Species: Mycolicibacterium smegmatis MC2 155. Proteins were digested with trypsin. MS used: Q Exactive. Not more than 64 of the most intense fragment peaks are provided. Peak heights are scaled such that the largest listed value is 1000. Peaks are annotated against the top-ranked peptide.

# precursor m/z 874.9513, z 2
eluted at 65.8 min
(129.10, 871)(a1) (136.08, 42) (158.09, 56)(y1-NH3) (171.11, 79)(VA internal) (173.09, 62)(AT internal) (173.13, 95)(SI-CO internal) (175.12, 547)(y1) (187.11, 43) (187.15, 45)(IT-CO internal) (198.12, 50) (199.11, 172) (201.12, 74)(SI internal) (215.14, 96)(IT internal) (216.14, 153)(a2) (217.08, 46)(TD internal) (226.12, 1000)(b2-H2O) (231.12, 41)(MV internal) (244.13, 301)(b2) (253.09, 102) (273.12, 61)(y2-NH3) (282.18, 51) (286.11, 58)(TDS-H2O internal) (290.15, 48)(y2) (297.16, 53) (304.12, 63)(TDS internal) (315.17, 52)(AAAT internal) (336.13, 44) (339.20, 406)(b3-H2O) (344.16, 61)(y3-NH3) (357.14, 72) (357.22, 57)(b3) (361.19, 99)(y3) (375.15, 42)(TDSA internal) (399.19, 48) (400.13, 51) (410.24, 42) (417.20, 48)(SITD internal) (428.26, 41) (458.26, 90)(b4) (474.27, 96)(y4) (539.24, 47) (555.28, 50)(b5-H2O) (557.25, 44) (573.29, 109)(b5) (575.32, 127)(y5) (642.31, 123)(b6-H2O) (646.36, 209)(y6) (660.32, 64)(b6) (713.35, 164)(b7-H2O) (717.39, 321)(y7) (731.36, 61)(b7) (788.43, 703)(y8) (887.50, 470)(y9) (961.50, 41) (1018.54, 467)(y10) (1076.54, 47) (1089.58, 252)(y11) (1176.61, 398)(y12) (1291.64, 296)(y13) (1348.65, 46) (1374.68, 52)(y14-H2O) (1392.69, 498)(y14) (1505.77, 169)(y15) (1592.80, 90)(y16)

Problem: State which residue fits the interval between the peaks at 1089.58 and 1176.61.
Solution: Gap of 87.03 observed, consistent with residue mass 87.03 for serine (S).

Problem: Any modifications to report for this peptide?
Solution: Yes, as follows: carbamidomethylation on the N-terminus.

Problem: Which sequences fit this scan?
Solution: [Carbamidomethyl]-VSITDSAMVAAATLADR
How sure: 85%

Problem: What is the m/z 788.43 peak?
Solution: The ion y8 accounts for m/z 788.43: the last 8 residues (AAATLADR), charge 1+.

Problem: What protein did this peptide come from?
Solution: ATP-dependent Clp protease ATP-binding subunit ClpC1 (clpC1, A0R574), residues 372 to 388.

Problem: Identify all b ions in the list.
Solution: b2, b3, b4, b5, b6 and b7.

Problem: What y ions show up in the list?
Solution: y1, y2, y3, y4, y5, y6, y7, y8, y9, y10, y11, y12, y13, y14, y15 and y16.